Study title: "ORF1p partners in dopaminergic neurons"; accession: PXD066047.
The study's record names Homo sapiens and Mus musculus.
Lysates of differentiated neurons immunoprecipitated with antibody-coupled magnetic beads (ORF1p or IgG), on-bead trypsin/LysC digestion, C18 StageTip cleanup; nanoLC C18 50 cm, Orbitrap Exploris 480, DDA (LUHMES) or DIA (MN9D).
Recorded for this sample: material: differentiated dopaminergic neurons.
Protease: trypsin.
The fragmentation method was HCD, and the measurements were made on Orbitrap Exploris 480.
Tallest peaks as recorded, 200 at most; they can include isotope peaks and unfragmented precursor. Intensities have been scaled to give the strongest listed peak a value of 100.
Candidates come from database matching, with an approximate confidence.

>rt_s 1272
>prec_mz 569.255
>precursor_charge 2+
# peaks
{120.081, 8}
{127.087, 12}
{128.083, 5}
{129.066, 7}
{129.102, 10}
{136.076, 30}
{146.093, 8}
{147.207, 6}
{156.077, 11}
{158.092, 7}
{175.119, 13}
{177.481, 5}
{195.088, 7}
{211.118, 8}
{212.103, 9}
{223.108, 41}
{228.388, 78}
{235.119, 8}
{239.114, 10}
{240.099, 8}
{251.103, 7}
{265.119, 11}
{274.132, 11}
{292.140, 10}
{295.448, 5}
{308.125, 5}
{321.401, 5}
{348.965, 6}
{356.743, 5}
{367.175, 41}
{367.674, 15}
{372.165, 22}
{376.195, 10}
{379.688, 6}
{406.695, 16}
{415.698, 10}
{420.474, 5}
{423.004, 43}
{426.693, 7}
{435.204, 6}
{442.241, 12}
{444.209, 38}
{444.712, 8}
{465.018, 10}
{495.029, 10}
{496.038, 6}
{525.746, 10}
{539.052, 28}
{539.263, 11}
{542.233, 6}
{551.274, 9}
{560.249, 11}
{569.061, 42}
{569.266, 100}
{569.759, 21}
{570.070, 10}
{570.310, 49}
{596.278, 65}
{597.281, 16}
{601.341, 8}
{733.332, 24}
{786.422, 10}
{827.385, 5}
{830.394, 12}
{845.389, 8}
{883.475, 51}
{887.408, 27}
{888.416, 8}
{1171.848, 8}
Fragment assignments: immonium Y at 136.076; y1-NH3 at 158.092; y1 at 175.119; HG internal at 195.088; a2 at 223.108; PH internal at 235.119; b2 at 251.103; GPH internal at 292.140; b3 at 308.125; y7^2 at 367.175; y7^2 13C at 367.674; y4 at 376.195; y8-H2O^2 at 406.695; y8^2 at 415.698; y9-H2O^2 at 435.204; y9^2 at 444.209; y9^2 13C at 444.712; y10^2 at 525.746; y5 at 539.263; b5 at 542.233; prec-H2O^2 at 560.249; y6 at 596.278; y6 13C at 597.281; y7 at 733.332; y8 at 830.394; y9 at 887.408; y9 13C at 888.416
Possible sequences: {"SYGPHGYGSGR": "99%"}
Elemental formula: C49H68N16O16
Matched intensity: 40%
Bonds covered: 8 of 10
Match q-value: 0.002
Taxon: Homo sapiens
Neutral mass: 1136.495 Da
Order not shown by the fragments: G8-G10